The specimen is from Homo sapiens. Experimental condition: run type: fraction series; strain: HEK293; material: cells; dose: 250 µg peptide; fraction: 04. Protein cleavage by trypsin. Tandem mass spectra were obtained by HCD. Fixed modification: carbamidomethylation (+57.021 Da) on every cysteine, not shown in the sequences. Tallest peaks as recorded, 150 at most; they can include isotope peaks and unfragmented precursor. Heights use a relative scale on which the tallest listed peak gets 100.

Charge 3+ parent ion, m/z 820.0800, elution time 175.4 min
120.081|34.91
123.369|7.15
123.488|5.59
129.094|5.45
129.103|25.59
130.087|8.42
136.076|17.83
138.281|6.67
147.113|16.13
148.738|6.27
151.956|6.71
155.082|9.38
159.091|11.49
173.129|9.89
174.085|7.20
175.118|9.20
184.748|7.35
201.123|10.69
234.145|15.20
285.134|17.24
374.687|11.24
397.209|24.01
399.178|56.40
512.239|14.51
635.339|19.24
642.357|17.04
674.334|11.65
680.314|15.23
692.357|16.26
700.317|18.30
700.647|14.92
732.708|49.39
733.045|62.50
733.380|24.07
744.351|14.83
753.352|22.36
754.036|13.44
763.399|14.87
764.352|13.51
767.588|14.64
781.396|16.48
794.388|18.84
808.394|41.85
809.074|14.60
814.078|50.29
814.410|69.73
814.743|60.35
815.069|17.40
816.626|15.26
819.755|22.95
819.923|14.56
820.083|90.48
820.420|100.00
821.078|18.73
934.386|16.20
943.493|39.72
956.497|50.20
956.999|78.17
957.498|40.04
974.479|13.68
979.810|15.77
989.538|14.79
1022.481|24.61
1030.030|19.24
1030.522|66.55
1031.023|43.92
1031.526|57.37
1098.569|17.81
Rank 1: FNHFSLTLNTNHGHILVDYSK picked at isotope +1
Confidence: moderate
Not ruled out: FNHFSLTLN[Deamidated]TNHGHILVDYSK, very weak
Source protein: Glucose-6-phosphate isomerase (GPI, P06744)
Organism: Homo sapiens
Observed mass: 2457.218 Da (M+1 peak)
Peak annotations (best match): imm F = 120.081, y1-H2O = 129.103, y1-NH3 = 130.087, imm Y = 136.076, y1 = 147.113, y2 = 234.145, y3 = 397.209, b3 = 399.178, y4 = 512.239, y12^2 = 692.357, y19^3 = 732.708, y19^3 M+1 = 733.045, y19^3 M+2 = 733.380, prec-NH3^3 = 814.078, prec-NH3^3 M+1 = 814.410, prec-NH3^3 M+2 = 814.743, prec^3 = 819.755, prec^3 M+1 = 820.083, prec^3 M+2 = 820.420, y17^2 = 956.497, y17^2 M+1 = 956.999, y17^2 M+2 = 957.498, y18^2 = 1030.030, y19^2 = 1098.569